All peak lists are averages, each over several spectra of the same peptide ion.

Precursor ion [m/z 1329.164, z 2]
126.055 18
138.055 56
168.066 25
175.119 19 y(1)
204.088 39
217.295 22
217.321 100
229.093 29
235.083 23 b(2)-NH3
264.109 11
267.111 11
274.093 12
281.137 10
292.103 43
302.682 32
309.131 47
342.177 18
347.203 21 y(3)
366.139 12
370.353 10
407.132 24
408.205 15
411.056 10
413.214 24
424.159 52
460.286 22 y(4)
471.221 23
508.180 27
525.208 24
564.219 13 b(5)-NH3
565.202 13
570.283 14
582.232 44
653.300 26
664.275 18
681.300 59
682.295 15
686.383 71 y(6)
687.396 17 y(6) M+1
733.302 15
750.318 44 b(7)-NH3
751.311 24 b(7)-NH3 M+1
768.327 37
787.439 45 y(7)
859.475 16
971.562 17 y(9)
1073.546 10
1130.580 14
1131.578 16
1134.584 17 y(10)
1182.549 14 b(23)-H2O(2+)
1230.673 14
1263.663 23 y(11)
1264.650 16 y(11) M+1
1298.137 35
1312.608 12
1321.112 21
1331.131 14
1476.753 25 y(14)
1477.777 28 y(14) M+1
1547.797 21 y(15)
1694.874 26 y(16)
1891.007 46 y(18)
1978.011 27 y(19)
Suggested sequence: NHDT(prop)GVSPVFAGGVEYAITPEIATR
Reliability: very strong
Mods: propionylation on T4 | Calculated mass: 2656.3133 Da | Matched intensity: 34% | Bonds covered: 13 of 24 | Protein's organism: Escherichia coli | Order taken from the database: N1-V6, P8-V9, G12-V14, A17-I18, P20-E21, A23-T24

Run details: Derived from Escherichia coli. Fragmentation type: HCD.